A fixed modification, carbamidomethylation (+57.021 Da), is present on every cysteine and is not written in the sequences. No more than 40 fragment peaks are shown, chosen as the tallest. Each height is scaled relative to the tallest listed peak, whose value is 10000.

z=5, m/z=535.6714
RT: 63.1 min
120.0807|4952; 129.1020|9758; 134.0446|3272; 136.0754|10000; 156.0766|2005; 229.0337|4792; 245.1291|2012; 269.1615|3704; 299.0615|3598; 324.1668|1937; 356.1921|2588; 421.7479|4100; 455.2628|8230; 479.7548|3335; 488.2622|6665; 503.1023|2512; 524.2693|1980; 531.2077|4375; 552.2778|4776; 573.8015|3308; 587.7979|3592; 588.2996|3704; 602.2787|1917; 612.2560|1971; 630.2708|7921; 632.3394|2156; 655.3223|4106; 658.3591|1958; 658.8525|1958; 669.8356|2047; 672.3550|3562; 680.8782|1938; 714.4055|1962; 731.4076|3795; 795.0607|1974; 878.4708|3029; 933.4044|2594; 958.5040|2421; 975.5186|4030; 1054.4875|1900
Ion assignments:
m/z 269.16: y2
m/z 356.19: y3
m/z 455.26: y4
m/z 552.28: b10++
m/z 587.80: b11++
m/z 324.17: int. VSH
m/z 120.08: imm. F
m/z 136.08: imm. Y
m/z 588.30: b11++ 13C
Possible sequences:
- KIFRDGEEAGAYDGPRTADGIVSHL (prob. 90%)
Mods: none
Monoisotopic mass: 2673.3147 Da
Explained intensity: 30%
Bond coverage: 5 of 24
From protein: Protein disulfide-isomerase A3 (PDIA3, P30101)
Location: 104-128
Measured neutral mass: 2673.321 Da

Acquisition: Sampled organism(s): Homo sapiens. Sample conditions: material: frontal cortex; clinical group: Alzheimer's disease. Digestion protease: Lys-N. Mass spectrometer Orbitrap Eclipse, fragmentation HCD.